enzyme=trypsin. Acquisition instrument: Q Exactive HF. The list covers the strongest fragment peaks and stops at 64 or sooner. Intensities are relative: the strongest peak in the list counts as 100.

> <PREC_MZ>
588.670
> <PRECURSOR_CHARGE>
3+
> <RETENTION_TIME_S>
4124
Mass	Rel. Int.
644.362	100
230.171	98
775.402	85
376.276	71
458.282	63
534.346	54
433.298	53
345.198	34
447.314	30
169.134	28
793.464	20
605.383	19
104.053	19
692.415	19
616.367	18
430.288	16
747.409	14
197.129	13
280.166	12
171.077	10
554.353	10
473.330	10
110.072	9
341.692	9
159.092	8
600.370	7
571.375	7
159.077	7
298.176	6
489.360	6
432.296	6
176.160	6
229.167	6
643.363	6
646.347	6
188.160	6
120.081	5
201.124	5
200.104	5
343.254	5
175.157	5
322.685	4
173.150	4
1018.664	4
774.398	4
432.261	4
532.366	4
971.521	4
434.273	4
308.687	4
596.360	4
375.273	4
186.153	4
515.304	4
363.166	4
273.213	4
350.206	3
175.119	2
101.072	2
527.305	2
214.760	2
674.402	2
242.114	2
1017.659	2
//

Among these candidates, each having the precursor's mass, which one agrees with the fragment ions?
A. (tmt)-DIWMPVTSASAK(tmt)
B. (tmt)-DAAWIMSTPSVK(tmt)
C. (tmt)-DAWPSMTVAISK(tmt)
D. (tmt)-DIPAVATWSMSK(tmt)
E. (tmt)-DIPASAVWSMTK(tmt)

(tmt)-DIWMPVTSASAK(tmt), listed as A.

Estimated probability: 90%
Fragment assignments: 104.053 is imm(M), 159.077 is int. SA, 159.092 is imm(W), 169.134 is int. PV-CO, 197.129 is int. PV, 201.124 is int. VT, 230.171 is intact tag, 280.166 is int. PVT-H2O, 298.176 is int. PVT, 345.198 is b1, 376.276 is y1, 430.288 is a2, 447.314 is y2, 458.282 is b2, 534.346 is y3, 605.383 is y4, 616.367 is a3, 644.362 is b3, 674.402 is y5-H2O, 692.415 is y5, 747.409 is a4, 775.402 is b4, 793.464 is y6, 971.521 is b6